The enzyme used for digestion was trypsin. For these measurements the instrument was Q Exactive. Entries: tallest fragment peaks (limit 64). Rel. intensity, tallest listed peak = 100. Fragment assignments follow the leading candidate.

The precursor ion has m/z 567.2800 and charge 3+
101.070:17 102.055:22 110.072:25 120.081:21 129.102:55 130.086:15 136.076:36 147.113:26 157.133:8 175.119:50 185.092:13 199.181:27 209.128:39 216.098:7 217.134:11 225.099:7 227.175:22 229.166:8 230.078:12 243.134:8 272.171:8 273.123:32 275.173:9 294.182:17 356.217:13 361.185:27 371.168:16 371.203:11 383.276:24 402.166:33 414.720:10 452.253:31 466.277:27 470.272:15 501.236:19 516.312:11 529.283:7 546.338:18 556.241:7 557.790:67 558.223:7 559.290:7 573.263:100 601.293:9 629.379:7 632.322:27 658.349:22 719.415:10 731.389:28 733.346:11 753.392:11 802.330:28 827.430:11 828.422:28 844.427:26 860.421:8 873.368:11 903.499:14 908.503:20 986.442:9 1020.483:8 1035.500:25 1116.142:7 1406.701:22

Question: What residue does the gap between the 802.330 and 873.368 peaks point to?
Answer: Here the gap is 71.038, a match for alanine (A) with its residue mass of 71.037.

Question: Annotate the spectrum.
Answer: 573.263 -> y5; 175.119 -> y1; 273.123 -> b3; 802.330 -> y7; 361.185 -> y3; 101.070 -> imm Q; 873.368 -> y8; 601.293 -> b6; 986.442 -> y9; 556.241 -> y5-17

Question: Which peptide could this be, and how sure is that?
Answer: ANSSQIILANDPDADR [99%]